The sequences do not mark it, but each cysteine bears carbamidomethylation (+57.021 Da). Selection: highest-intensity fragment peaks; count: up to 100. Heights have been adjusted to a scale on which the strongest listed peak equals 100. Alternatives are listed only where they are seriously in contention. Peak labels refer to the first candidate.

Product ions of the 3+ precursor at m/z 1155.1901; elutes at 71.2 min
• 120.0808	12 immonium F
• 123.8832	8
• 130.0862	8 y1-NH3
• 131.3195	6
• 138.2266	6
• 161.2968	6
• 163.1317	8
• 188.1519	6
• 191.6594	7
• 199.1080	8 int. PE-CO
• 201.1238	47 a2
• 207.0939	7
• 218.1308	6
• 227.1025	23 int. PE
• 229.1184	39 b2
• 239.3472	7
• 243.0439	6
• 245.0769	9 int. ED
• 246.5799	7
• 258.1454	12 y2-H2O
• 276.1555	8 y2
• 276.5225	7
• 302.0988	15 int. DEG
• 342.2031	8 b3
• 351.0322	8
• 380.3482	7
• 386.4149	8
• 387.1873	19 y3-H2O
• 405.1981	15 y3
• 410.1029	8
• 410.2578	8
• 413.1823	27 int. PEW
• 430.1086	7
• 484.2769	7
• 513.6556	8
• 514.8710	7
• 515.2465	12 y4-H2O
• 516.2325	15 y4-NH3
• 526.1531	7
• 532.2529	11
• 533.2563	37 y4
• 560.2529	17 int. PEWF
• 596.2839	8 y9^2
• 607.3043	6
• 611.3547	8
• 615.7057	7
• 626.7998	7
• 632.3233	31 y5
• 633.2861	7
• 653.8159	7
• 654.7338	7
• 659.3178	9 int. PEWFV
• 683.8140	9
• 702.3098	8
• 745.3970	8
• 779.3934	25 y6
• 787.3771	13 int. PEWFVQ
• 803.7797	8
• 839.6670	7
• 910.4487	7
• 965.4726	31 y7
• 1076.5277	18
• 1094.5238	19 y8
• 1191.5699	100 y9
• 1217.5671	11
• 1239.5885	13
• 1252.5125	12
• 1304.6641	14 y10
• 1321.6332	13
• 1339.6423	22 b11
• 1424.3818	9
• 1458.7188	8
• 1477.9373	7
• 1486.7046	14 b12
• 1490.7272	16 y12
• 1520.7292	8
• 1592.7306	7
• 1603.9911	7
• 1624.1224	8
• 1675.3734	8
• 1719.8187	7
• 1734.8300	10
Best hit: DLIDNSFNRYTFNEDEGELPEWFVQEEK - 0.99
Modified residues: none | Elemental formula: C155H219N37O54 | Calculated mass: 3462.5528 Da | Precursor error: -1.3 ppm | Intensity explained: 60% | Bond coverage: 14 of 27 | Species: Homo sapiens | Observed mass: 3462.548 Da | Residues the ladder does not order: D1-L2, D4-T11, N13-E16, G17-E18, E27-K28

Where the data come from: Source organism: Homo sapiens. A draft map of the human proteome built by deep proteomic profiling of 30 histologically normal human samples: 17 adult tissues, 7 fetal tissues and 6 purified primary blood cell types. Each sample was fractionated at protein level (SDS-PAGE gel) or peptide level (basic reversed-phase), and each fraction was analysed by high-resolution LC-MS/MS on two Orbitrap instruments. Proteins were proteolysed with trypsin. Fragmentation was carried out by HCD.